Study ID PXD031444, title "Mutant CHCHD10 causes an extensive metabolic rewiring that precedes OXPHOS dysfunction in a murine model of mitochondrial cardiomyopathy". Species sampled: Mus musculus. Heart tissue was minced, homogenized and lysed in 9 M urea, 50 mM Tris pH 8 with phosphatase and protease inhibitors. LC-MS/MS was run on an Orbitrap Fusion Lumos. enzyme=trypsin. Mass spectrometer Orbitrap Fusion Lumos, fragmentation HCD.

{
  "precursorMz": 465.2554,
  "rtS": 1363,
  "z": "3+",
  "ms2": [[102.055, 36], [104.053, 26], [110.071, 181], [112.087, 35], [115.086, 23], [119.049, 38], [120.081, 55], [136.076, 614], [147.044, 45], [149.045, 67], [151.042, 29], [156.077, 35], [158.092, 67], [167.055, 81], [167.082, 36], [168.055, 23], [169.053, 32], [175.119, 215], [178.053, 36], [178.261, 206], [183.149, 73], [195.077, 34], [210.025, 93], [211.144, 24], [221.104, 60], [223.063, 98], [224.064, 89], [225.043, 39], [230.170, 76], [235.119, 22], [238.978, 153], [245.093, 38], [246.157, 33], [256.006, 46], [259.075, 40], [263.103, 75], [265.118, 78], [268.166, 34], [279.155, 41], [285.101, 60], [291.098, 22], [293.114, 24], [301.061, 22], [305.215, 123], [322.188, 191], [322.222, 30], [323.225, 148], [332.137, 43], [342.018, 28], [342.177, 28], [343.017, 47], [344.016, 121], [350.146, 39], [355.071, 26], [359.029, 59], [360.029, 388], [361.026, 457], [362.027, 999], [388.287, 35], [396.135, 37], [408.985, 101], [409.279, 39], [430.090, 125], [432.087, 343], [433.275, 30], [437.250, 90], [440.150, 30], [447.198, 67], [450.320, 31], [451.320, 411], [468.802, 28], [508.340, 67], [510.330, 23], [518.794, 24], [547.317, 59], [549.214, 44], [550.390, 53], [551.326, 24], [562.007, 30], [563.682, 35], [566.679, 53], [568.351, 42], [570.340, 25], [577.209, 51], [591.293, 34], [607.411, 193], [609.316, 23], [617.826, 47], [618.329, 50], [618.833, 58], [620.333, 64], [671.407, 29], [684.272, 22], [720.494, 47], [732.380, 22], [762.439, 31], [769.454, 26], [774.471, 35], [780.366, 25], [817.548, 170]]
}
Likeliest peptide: YEM[Oxidation]HPLGVK[TMTpro] (probable); or YEMH[Oxidation]PLGVK[TMTpro] (unlikely)
PTMs: oxidation on M3 and a TMTpro tag on K9
Chemical formula: C57[13C]7H101N13[15N]2O17S
Calculated monoisotopic mass: 1392.7396 Da
Precursor error: +3.4 ppm
Bond coverage: 7 of 8
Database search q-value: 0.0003
Taxon: Mus musculus
Residues the ladder does not order: Y1-E2
Annotation, assuming the first: 102.055 Imm-E; 104.053 Imm-M; 110.071 Imm-H; 136.076 Imm-Y; 265.118 a2; 268.166 internal PLG; 293.114 b2; 305.215 whole tag; 409.279 y5(2+); 440.150 b3; 451.320 y1; 549.214 a4; 550.390 y2; 551.326 y7(2+); 577.209 b4; 607.411 y3; 720.494 y4; 780.366 b7-CH4SO; 817.548 y5